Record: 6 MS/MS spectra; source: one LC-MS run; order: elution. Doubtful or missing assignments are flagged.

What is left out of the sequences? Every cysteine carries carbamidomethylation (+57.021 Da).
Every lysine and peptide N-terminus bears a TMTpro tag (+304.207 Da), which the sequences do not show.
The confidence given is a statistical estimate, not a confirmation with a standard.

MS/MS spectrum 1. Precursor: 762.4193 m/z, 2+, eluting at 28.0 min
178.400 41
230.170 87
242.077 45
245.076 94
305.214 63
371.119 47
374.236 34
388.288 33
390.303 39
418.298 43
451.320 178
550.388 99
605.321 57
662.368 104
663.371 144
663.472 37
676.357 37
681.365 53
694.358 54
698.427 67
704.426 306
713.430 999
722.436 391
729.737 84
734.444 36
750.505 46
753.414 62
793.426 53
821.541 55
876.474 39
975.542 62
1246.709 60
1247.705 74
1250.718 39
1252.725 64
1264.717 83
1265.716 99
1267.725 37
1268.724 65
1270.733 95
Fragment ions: {"y1 +K": 451.320, "y2 +V": 550.388, "y3 +I": 663.472, "y4 +S": 750.505, "y5 +A": 821.541, "b4-H3PO4": 605.321, "b5-H3PO4": 676.357, "b7-H3PO4": 876.474, "b8-H3PO4": 975.542, "parent-H3PO4^2": 713.430, "parent-H2O^2": 753.414, "tag ion": 305.214}
Best match: GSSS[+79.9663]ASIVK (35%); GSS[+79.9663]SASIVK (35%); GS[+79.9663]SSASIVK (25%)
Localization is not certain.
From protein: Desmoglein-2 (DSG2, Q14126)
Protein positions: 698-706
Protein's organism: Homo sapiens

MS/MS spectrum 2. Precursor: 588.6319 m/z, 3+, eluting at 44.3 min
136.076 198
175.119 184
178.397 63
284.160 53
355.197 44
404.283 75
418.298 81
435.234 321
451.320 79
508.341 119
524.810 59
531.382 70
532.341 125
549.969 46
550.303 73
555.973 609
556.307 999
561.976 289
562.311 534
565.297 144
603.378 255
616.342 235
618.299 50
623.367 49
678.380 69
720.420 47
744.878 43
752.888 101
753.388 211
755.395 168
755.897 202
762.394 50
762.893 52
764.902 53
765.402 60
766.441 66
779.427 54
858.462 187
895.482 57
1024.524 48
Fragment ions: {"y1 +R": 175.119, "y3 +PY": 435.234, "b2 +ME": 565.297, "b3 +I": 678.380, "b4 +T": 779.427, "b6^2 +IR": 524.810, "y5-H3PO4": 618.299, "b8-H3PO4^2": 616.342, "parent-H3PO4^3": 555.973, "imm Y": 136.076, "parent-H3PO4^3 isotope": 556.307}
Best match: MEITIRNS[+79.9663]PYR (99%)
Mass error: -1.3 ppm
Matched intensity: 47%
Stretches of unproven order: M1-E2, I5-R6, N7-S8, P9-Y10

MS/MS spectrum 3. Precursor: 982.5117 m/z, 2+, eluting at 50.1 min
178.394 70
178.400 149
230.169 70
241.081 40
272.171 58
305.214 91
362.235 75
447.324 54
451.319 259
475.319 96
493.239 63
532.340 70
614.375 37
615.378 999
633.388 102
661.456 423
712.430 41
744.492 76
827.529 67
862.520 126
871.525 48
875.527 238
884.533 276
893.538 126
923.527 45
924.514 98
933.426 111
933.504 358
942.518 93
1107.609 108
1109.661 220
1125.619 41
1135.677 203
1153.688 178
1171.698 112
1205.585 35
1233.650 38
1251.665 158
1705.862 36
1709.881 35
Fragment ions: {"y1 +K": 451.319, "y3 +PI": 661.456, "y8": 1251.665, "b1 +G": 362.235, "b2 +I": 475.319, "b3 +G": 532.340, "y4-H3PO4": 744.492, "y8-H3PO4": 1153.688, "y8-H2O": 1233.650, "b4-H3PO4": 615.378, "b5-H3PO4": 712.430, "b7-H3PO4": 923.527, "b9-H3PO4": 1205.585, "a2": 447.324, "tag ion": 305.214}
Best match: GIGT[+79.9663]PPNTT[+79.9663]PIK (95%)
Mass error: +0.5 ppm
Matched intensity: 48%
From protein: Histone-lysine N-methyltransferase NSD2 (NSD2, O96028)
Protein positions: 107-118
Protein's organism: Homo sapiens
Stretches of unproven order: P5-T9, P10-I11

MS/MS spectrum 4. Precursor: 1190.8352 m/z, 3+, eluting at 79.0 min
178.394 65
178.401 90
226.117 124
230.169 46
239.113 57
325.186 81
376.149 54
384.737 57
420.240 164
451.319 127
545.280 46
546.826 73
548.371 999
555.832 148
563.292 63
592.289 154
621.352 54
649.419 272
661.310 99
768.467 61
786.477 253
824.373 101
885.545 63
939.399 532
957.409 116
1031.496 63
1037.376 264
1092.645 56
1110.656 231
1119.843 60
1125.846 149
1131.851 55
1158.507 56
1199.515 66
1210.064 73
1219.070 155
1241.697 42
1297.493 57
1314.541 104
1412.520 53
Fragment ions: {"y1 +K": 451.319, "y2 +P": 548.371, "y3 +T": 649.419, "y4 +H": 786.477, "y5 +V": 885.545, "y7 +PQ": 1110.656, "y7^2": 555.832, "y8 +M": 1241.697, "y8^2": 621.352, "b1 +D": 420.240, "b3 +GD": 592.289, "b6 +S[+79.9663]YD": 1037.376, "b8 +PY": 1297.493, "b9 +D": 1412.520, "y4-H2O": 768.467, "y4-H2O^2": 384.737, "y7-H2O": 1092.645, "y7-H2O^2": 546.826, "b4-H3PO4": 661.310, "b5-H3PO4": 824.373, "b6-H3PO4": 939.399, "b8-H3PO4": 1199.515, "b9-H3PO4": 1314.541, "int(PQ)": 226.117, "int(HT)": 239.113, "int(PQV)": 325.186, "int(YDP)": 376.149, "int(PQVHT)": 563.292}
Best match: DGDS[+79.9663]YDPYDFS[+79.9663]DTEEEMPQVHTPK (70%); DGDS[+79.9663]YDPYDFSDT[+79.9663]EEEMPQVHTPK (25%)
Localization is not certain.
From protein: DNA replication licensing factor MCM3 (MCM3, P25205)
Protein positions: 701-724
Protein's organism: Homo sapiens

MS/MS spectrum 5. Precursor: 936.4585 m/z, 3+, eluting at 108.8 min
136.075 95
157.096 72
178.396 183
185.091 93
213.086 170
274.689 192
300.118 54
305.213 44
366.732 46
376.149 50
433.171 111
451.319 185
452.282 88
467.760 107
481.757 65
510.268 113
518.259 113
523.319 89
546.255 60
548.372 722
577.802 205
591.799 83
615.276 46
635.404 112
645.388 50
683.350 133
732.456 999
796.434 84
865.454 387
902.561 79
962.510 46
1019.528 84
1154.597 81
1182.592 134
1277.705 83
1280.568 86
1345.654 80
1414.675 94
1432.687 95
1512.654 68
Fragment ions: {"y1 +K": 451.319, "y2 +P": 548.372, "y2^2": 274.689, "y3 +S": 635.404, "y4 +P": 732.456, "y4^2": 366.732, "y6 +GL": 902.561, "y9 +PDY": 1277.705, "b1 +F": 452.282, "b2 +A": 523.319, "b3 +C": 683.350, "b4 +L": 796.434, "b8": 1280.568, "b5-H3PO4": 865.454, "b6-H3PO4": 962.510, "b7-H3PO4": 1019.528, "b8-H3PO4": 1182.592, "b9-H3PO4": 1345.654, "b10-H3PO4": 1432.687, "b10-H2O": 1512.654, "int(SP-CO)": 157.096, "int(SP)": 185.091, "int(PD)": 213.086, "int(SPD)": 300.118, "int(PDY)": 376.149, "int(PDYG)": 433.171, "int(PDYGL)": 546.255, "imm Y": 136.075, "tag ion": 305.213}
Best match: FACLS[+79.9663]PGYYSPDYGLPSPK (99%)
Mass error: -1.3 ppm
Matched intensity: 80%
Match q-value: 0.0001
From protein: Ankyrin repeat domain-containing protein 11 (ANKRD11, Q6UB99)
Protein positions: 1843-1861
Protein's organism: Homo sapiens
Stretches of unproven order: S5-Y8, Y9-S10, P11-Y13, G14-L15

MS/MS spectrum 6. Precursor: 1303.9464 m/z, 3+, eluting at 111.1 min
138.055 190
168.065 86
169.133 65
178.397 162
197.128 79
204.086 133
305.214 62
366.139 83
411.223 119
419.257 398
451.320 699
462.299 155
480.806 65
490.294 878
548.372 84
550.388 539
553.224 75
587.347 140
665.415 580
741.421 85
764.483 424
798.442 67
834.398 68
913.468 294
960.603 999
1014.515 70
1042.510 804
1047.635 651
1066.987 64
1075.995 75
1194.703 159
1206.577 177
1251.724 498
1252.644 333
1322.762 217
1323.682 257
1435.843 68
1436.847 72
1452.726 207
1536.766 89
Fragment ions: {"y1 +K": 451.320, "y2 +V": 550.388, "y3 +D": 665.415, "y4 +V": 764.483, "y6 +PV": 960.603, "y6^2": 480.806, "y7 +S": 1047.635, "y8 +F": 1194.703, "y9 +G": 1251.724, "y10 +A": 1322.762, "y11 +L": 1435.843, "b1 +N": 419.257, "b2 +A": 490.294, "b3 +P": 587.347, "b5 +PG": 741.421, "b6 +G": 798.442, "b7 +D": 913.468, "b8 +E": 1042.510, "b10 +PL": 1252.644, "b11 +A": 1323.682, "b12 +E": 1452.726, "a2": 462.299, "a8": 1014.515, "int(PV-CO)": 169.133, "int(PV)": 197.128, "int(EPLA)": 411.223, "int(PPGGDE)": 553.224, "tag ion": 305.214, "y11 isotope": 1436.847}
Best match: NAPPGGDEPLAETES[+79.9663]ES[+79.9663]EAELAGFSPVVDVK (70%); NAPPGGDEPLAET[+79.9663]ESES[+79.9663]EAELAGFSPVVDVK (15%); NAPPGGDEPLAET[+79.9663]ES[+79.9663]ESEAELAGFSPVVDVK (15%)
Localization is not certain.
From protein: Reticulophagy regulator 2 (RETREG2, Q8NC44)
Protein positions: 267-297
Protein's organism: Homo sapiens

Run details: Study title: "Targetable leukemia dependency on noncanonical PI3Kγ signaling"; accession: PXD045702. Derived from Homo sapiens. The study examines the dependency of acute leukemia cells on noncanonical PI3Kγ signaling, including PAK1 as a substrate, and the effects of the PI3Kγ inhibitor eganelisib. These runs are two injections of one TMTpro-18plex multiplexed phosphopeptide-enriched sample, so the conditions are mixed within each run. Experimental condition: extract: phosphopeptide enrichment (Fe-NTA). Enzyme: trypsin. The instrument was Orbitrap Fusion Lumos, and the fragmentation method was HCD.